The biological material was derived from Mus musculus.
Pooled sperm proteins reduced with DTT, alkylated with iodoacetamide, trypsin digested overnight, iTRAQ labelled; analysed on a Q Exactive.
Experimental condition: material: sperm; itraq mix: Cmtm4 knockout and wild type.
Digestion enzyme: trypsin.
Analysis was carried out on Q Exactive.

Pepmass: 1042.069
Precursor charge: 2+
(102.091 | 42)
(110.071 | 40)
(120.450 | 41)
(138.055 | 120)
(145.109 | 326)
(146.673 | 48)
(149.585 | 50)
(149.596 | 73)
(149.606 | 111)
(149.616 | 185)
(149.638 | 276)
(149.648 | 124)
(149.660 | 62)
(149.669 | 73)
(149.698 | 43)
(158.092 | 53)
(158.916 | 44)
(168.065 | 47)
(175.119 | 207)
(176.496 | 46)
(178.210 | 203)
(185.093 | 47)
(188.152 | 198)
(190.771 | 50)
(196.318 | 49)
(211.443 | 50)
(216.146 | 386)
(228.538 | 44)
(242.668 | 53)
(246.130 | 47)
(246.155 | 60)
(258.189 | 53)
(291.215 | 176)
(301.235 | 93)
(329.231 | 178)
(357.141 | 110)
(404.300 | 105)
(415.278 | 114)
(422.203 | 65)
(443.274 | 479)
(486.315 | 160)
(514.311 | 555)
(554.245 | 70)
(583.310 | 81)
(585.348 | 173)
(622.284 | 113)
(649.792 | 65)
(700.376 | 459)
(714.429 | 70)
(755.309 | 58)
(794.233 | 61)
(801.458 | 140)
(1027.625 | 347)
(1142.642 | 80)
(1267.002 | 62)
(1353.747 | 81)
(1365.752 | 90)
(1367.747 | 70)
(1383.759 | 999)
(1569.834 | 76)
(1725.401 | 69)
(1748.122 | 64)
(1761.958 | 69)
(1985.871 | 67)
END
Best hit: (itraq4)-ALNAADPGSDLLSVQALQR
Certainty: almost certain
Mods: an iTRAQ 4-plex tag on the N-terminus; Formula: C86[13C]3H151N26[15N]O30; Monoisotopic mass: 2082.1191 Da; Cleavages seen: 10 of 18; Protein match: Spectrin alpha chain, erythrocytic 1 (Spta1, P08032); Location: 1203-1221; Organism: Mus musculus; Order taken from the database: P7-D10, V14-Q18
What each peak is:
- 175.119: y1
- 714.429: y6
- 801.458: y7
- 1027.625: y9
- 1383.759: y13
- 1569.834: y15
- 216.146: b1
- 329.231: b2
- 443.274: b3
- 514.311: b4
- 585.348: b5
- 700.376: b6
- 158.092: y1-NH3
- 1365.752: y13-H2O
- 188.152: a1
- 301.235: a2
- 415.278: a3
- 486.315: a4
- 357.141: int DPGS
- 583.310: int PGSDLL
- 145.109: whole tag